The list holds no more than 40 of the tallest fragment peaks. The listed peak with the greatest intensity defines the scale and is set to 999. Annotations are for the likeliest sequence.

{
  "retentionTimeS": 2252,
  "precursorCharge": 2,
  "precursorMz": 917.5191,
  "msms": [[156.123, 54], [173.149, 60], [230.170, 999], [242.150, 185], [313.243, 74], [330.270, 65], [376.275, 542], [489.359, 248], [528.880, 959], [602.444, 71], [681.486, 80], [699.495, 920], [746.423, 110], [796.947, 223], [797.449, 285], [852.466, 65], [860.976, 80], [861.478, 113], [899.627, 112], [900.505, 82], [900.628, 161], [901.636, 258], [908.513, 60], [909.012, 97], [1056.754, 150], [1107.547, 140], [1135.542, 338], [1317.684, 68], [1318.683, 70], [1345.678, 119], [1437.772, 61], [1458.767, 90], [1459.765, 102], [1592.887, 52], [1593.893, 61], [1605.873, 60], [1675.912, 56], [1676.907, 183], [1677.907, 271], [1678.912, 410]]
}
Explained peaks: 230.170 intact tag | 242.150 b2 | 376.275 y1 | 489.359 y2 | 528.880 y5^2+ | 602.444 y3 | 681.486 y4-H2O | 699.495 y4 | 746.423 y8^2+ | 796.947 y9^2+ | 797.449 y9^2+ iso1 | 852.466 y10-NH3^2+ | 860.976 y10^2+ | 861.478 y10^2+ iso1 | 908.513 parent-H2O^2+ | 909.012 parent-NH3^2+ | 1056.754 y5 | 1107.547 a7 | 1135.542 b7 | 1317.684 a9 | 1318.683 a9 iso1 | 1345.678 b9 | 1458.767 b10 | 1459.765 b10 iso1 | 1592.887 y9 | 1593.893 y9 iso1
Peptide call: LQTC[Carbamidomethyl]C[Carbamidomethyl]DK[TMT6plex]PLLK[TMT6plex] (confidence 99%)
Modifications: carbamidomethylation on C4, carbamidomethylation on C5, a TMT 6/10/11-plex tag on K7 and a TMT 6/10/11-plex tag on K11
Molecular formula: C74[13C]8H142N18[15N]2O22S2
Calculated monoisotopic mass: 1833.0258 Da
Precursor error: -1.2 ppm
Intensity explained: 77%
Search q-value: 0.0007
From protein: Albumin (Alb, P07724)
Protein's organism: Mus musculus

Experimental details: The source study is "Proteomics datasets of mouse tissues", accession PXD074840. The analysed material came from Mus musculus. The sample: strain: C57BL/6N; sex: male and female mixed in TMT set. Digest: trypsin. Mass spectrometer: Orbitrap Exploris 240. Fragmentation method: HCD.